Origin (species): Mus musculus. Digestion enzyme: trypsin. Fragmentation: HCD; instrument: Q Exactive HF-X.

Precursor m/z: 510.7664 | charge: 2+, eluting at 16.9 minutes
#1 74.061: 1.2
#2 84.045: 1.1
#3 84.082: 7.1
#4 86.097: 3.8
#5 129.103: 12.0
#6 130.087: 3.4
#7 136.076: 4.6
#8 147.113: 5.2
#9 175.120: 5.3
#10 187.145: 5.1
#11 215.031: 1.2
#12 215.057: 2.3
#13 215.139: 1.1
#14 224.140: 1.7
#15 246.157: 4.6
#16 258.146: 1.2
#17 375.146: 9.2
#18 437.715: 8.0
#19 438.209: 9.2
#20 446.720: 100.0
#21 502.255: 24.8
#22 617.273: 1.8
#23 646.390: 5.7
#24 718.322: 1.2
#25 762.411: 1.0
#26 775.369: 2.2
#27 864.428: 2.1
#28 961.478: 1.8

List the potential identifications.
RCDELTRK
Reliability: 99%

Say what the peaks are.
y1 147.113; y5 646.390; y7 864.428; b3 375.146; b5 617.273; b6 718.322; b7++ 437.715; y1-H2O 129.103; y1-NH3 130.087; prec-NH3++ 502.255; immonium T 74.061; immonium E-H2O 84.045; immonium K-NH3 84.082; immonium L/I 86.097

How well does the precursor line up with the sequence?
The computed m/z is 510.7664; the error is therefore 0.0 ppm.

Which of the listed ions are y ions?
y1, y5 and y7.

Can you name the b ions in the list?
b3, b5, b6 and b7.